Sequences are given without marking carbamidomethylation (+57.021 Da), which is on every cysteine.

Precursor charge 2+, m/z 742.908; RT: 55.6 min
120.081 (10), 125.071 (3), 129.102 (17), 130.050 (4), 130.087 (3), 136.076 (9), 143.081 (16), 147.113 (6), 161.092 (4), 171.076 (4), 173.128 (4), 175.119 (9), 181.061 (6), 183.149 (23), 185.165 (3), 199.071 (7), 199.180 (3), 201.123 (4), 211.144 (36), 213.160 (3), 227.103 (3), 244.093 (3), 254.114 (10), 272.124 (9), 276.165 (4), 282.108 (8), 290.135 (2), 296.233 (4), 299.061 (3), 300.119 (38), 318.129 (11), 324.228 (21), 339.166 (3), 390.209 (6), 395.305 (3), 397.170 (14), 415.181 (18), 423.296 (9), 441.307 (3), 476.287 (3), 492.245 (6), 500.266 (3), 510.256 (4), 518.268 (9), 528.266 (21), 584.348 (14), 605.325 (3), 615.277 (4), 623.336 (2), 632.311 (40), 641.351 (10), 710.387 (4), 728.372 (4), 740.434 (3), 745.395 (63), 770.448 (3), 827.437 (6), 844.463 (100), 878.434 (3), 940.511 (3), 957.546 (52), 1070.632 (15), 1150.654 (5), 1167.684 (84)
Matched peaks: 844.463 y7, 1167.684 y10, 745.395 y6, 957.546 y8, 632.311 y5, 300.119 b3-H2O, 211.144 int. PL, 183.149 int. PL-CO, 528.266 b5, 324.228 int. PLI, 415.181 b4, 1070.632 y9, 397.170 b4-H2O, 584.348 y10++, 318.129 b3, 641.351 b6, 518.268 y4, 175.119 y1, 423.296 int. PLIV, 199.071 b2-H2O, 827.437 y7-NH3, 390.209 y3, 1150.654 y10-NH3, 130.050 b1, 728.372 y6-NH3, 510.256 b5-H2O, 276.165 y2, 213.160 int. IV, 185.165 int. IV-CO, 623.336 b6-H2O, 290.135 a3
What it could be: {"[Acetyl]-SSTPLIVLNQNTR": "99%"}
Modified residues: acetylation on the N-terminus
Calculated monoisotopic mass: 1483.7995 Da
Source protein: T-complex protein 1 subunit gamma (CCT3, A0A2B4SZY4)
Organism: Stylophora pistillata
Precursor neutral mass: 1483.801 Da

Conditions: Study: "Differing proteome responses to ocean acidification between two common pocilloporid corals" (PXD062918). Origin (species): Stylophora pistillata. Experimental condition: material: whole body tissue; treatment: seawater pCO2 ~940 ppm; time: 62 days; medium: seawater at 28 C; method: Q Exactive HF, label-free. The digest was prepared with trypsin. The fragmentation method was HCD.